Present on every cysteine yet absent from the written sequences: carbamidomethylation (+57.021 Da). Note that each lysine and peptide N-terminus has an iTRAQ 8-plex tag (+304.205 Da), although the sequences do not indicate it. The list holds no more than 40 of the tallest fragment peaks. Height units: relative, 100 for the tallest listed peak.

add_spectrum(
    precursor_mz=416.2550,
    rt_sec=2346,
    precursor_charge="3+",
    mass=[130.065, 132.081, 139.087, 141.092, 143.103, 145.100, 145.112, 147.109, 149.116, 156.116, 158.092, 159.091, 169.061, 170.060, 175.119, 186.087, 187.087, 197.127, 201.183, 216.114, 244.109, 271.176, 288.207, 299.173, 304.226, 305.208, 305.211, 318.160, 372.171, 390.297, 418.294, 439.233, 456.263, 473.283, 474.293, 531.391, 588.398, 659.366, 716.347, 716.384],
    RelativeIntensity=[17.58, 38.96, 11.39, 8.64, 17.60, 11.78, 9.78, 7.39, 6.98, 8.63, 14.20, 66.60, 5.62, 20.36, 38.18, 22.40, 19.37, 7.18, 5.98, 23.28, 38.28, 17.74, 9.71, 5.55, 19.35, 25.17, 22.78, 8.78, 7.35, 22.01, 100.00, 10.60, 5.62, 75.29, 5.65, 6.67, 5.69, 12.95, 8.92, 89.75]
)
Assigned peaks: 175.119 (y1), 288.207 (y2), 473.283 (y4), 659.366 (y5), 716.384 (y6), 418.294 (b1), 531.391 (b2), 588.398 (b3), 158.092 (y1-NH3), 271.176 (y2-NH3), 456.263 (y4-NH3), 390.297 (a1), 186.087 (GQ internal), 216.114 (GW-CO internal), 244.109 (GW internal), 299.173 (GQI internal), 159.091 (imm. W), 305.211 (whole tag)
Candidate: LIGWGQIR, almost certain, 99%
Elemental formula: C51[13C]7H95N16[15N]O13
Monoisotopic mass: 1245.7500 Da
Bonds covered: 6 of 7
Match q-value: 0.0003
Protein match: protein-synthesizing GTPase (EIF2S3, A0ABI7Y8D6)
Stretches of unproven order: G5-Q6

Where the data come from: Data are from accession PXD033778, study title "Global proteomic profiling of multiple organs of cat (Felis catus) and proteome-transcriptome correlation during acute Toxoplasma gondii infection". This sample is of Felis catus origin. The sample: time: 7 days post-infection. Proteins were proteolysed with trypsin. MS used: TripleTOF 5600.